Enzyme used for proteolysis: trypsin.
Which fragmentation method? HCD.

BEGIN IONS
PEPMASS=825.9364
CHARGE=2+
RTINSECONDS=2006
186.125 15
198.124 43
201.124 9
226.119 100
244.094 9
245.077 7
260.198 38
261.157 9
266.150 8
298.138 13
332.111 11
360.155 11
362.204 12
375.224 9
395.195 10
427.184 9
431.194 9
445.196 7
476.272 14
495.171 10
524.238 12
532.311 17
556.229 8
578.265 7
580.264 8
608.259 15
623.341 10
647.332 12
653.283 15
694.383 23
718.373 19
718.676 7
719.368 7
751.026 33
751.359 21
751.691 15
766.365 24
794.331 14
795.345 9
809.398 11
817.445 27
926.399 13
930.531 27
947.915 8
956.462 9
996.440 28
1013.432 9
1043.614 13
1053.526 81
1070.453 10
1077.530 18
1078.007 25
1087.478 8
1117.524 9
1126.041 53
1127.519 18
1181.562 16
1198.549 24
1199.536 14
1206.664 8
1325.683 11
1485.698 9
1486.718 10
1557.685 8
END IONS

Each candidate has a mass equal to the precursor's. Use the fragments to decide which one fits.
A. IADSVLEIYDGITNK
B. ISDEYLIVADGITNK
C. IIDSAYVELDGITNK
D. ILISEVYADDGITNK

B fits best. Matched ions (b and y): 4 for A, 12 for B, 4 for C and 4 for D.

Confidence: almost certain, 99%
Peak identities: 261.157 = y2, 362.204 = y3, 532.311 = y5, 647.332 = y6, 718.373 = y7, 817.445 = y8, 930.531 = y9, 1043.614 = y10, 1206.664 = y11, 201.124 = b2, 445.196 = b4, 608.259 = b5, 298.138 = b3-H2O, 427.184 = b4-H2O, 580.264 = a5